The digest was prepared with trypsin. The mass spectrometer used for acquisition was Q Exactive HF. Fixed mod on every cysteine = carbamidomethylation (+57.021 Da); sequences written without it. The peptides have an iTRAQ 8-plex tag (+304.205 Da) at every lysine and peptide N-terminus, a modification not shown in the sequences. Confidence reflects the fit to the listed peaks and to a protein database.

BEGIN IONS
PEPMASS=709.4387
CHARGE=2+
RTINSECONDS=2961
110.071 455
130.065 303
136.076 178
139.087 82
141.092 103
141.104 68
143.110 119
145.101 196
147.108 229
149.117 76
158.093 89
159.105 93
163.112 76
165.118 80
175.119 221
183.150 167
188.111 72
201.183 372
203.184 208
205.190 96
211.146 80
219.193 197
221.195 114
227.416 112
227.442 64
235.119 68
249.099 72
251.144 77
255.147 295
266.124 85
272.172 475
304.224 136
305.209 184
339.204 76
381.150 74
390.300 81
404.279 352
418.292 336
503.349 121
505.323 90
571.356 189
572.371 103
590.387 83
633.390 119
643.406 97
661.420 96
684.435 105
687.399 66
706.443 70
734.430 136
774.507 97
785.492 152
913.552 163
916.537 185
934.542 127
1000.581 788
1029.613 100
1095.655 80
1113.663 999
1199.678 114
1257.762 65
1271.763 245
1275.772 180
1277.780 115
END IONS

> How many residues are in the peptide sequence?
It contains 10 residues.

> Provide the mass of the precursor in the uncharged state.
Multiplying (m/z − 1.00728) by 2 gives a neutral mass of 1416.863 Da.

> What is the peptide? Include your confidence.
1. LSQTLSLVPR (very strong)

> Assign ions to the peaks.
y1 (175.119), y2 (272.172), y5 (571.356), y6 (684.435), y7 (785.492), y8 (913.552), y9 (1000.581), b1 (418.292), b2 (505.323), b3 (633.390), b4 (734.430), b6 (934.542), y1-NH3 (158.093), y2-NH3 (255.147), b6-H2O (916.537), b7-H2O (1029.613), a1 (390.300), a4 (706.443)

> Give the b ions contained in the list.
b1, b2, b3, b4 and b6.

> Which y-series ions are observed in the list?
y1, y2, y5, y6, y7, y8 and y9.